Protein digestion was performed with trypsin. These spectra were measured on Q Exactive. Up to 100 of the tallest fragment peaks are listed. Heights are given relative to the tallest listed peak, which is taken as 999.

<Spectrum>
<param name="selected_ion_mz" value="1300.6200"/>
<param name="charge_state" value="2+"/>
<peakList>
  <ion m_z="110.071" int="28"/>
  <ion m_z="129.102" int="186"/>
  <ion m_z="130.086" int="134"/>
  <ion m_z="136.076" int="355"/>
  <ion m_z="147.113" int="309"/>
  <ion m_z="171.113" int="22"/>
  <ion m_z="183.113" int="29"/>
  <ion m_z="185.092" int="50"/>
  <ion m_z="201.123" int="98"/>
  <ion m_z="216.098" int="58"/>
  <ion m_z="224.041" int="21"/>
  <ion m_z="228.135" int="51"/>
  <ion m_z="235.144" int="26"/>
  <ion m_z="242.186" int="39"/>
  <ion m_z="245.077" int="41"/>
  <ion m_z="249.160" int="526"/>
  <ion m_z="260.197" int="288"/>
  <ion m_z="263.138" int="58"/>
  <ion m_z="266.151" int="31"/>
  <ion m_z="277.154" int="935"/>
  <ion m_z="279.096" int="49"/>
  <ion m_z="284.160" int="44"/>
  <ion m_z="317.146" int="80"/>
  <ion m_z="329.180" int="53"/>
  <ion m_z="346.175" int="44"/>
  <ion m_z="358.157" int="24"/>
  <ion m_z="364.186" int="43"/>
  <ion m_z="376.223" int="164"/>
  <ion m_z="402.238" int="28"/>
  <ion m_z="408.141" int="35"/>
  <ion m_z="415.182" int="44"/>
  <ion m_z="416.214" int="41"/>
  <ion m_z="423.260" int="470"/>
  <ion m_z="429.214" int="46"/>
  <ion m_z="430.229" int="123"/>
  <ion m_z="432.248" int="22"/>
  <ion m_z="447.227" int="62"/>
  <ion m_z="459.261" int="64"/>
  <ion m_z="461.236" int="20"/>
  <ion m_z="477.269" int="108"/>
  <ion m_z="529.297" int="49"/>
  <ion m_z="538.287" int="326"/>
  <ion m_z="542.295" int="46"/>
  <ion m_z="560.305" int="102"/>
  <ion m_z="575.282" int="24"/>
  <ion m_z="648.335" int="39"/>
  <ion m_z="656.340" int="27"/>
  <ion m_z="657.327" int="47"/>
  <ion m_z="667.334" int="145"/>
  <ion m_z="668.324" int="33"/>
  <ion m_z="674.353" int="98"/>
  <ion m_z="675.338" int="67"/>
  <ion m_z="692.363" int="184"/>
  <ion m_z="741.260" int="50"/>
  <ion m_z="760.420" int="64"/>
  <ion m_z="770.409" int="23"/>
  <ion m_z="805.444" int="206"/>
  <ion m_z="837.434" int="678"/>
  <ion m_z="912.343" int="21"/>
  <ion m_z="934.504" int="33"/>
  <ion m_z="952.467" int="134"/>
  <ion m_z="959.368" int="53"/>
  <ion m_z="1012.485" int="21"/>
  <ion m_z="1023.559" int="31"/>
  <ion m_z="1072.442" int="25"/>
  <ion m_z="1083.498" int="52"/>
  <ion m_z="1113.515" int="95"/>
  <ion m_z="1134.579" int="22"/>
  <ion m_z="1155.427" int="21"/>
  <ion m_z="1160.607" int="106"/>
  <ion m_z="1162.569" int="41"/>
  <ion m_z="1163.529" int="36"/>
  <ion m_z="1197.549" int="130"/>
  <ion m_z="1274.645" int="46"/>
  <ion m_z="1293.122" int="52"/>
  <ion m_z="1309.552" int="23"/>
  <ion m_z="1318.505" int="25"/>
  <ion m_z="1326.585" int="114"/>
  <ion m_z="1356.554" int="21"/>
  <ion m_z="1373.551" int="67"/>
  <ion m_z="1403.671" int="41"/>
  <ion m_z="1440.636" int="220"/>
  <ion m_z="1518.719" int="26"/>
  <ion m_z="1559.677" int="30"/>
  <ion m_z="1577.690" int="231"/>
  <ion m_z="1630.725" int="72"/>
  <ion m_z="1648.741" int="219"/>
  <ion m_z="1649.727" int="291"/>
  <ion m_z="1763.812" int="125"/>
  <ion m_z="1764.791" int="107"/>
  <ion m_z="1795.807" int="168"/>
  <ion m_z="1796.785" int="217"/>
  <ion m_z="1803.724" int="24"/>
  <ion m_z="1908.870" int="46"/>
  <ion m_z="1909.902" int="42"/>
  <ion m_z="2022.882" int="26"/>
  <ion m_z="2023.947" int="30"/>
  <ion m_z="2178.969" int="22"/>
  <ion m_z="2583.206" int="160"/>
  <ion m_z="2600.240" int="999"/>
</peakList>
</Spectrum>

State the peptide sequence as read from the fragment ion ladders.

A precursor at m/z 1300.6200 with charge 2+ means a neutral mass of 2599.225 Da.

Starting from water plus a proton (19.018), the y series reads from the C-terminus:
y1 147.113: +128.095 = K
y2 260.197: +113.084 = L/I
y3 423.260: +163.063 = Y
y4 538.287: +115.027 = D
y5 667.334: +129.047 = E
y7 837.434: +170.100 = tentatively A + V, or G + L/I, order unknown
y8 952.467: +115.033 = D
y9 1083.498: +131.031 = M
y10 1197.549: +114.051 = N
y11 1326.585: +129.036 = E
y12 1440.636: +114.051 = N
y13 1577.690: +137.054 = H
y14 1648.741: +71.051 = A
y15 1795.807: +147.066 = F
From: last y ion; to: whole peptide (MH+); difference: 804.43 = a stretch of undetermined residues

b series, N-terminal residue first, counted from a proton (1.007):
b2 277.154: +276.147 = tentatively L/I + Y, order unknown
b3 376.223: +99.069 = V
b4 477.269: +101.046 = T
b6 692.363: +215.094 = tentatively N + T, or Q + S, order unknown
b7 805.444: +113.081 = L/I
b9 1023.559: +218.115 = tentatively A + F, order unknown
b10 1160.607: +137.048 = H
b11 1274.645: +114.038 = N
b12 1403.671: +129.026 = E

The steps fix [276.147 Da]VT[215.094 Da]LFAHNENMD[170.100 Da]EDYLK, where a mass stands for residues that they leave open. Leu and Ile weigh the same, so both are written L.

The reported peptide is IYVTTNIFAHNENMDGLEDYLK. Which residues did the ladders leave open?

IY weighs 276.147, for the gap of 276.147.
TN weighs 215.091, for the gap of 215.094.
GL weighs 170.106, for the gap of 170.100.
Its calculated mass is 2599.226 Da, and the precursor gives 2599.225.

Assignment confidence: 0.99
What each peak is:
mz,ion
110.07,imm H
129.10,y1-H2O
130.09,y1-NH3
136.08,imm Y
147.11,y1
171.11,GL internal
183.11,VT-H2O internal
201.12,VT internal
216.10,TN internal
228.14,NI internal
235.14,YV-CO internal
242.19,y2-H2O
245.08,ED internal
249.16,a2
260.20,y2
263.14,YV internal
277.15,b2
279.10,DY internal
317.15,TTN internal
329.18,TNI internal
346.18,YVT-H2O internal
364.19,YVT internal
376.22,b3
408.14,EDY internal
415.18,DGLE internal
416.21,VTTN internal
423.26,y3
430.23,TTNI internal
459.26,b4-H2O
477.27,b4
538.29,y4
560.31,b5-H2O
667.33,y5
674.35,b6-H2O
675.34,b6-NH3
692.36,b6
805.44,b7
837.43,y7
934.50,b8-H2O
952.47,y8
1023.56,b9
1083.50,y9
1160.61,b10
1162.57,y20++
1197.55,y10
1274.65,b11
1309.55,y11-NH3
1326.59,y11
1403.67,b12
1440.64,y12
1559.68,y13-H2O
1577.69,y13
1630.73,y14-H2O
1648.74,y14
1763.81,b15
1795.81,y15
1908.87,y16
2600.24,prec